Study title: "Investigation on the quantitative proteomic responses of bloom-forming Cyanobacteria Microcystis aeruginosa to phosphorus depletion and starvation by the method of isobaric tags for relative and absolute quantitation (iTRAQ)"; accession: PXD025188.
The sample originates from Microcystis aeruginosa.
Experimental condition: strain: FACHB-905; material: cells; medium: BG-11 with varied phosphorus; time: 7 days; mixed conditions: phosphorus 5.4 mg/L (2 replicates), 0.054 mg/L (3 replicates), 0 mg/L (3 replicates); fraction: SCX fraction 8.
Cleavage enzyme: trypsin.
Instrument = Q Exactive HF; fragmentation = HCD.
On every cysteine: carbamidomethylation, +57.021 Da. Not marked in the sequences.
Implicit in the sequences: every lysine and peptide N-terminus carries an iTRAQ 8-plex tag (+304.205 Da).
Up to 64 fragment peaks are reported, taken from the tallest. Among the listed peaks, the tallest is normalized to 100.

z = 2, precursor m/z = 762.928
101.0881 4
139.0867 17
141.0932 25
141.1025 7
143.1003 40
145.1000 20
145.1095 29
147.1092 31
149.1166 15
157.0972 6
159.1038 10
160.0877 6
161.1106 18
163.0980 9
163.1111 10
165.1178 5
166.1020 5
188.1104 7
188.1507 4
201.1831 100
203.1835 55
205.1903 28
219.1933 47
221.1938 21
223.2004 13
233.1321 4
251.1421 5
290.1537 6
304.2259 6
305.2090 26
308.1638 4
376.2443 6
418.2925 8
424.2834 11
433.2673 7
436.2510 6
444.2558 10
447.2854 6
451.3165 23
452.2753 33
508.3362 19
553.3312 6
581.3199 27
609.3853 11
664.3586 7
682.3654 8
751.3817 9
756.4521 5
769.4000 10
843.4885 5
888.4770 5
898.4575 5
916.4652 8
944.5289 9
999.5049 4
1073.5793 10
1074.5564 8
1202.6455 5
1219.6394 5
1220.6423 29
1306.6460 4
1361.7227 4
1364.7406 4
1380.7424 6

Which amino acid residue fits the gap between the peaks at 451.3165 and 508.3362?
The observed gap, 57.0197, agrees with the residue mass of glycine (G), 57.0215.

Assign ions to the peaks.
cleaved tag	305.2090
a(1)	424.2834
y(1)	451.3165
b(1)	452.2753
y(2)	508.3362
a(2)	553.3312
b(2)	581.3199
y(3)	609.3853
b(3)-H2O	664.3586
b(3)	682.3654
b(4)-H2O	751.3817
y(4)	756.4521
b(4)	769.4000
y(5)	843.4885
a(5)	888.4770
b(5)-H2O	898.4575
b(5)	916.4652
y(6)	944.5289
b(6)-H2O	999.5049
y(7)	1073.5793

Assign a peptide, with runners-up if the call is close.
FETSFTGK, probability 99%

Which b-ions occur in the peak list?
b1, b2, b3, b4 and b5.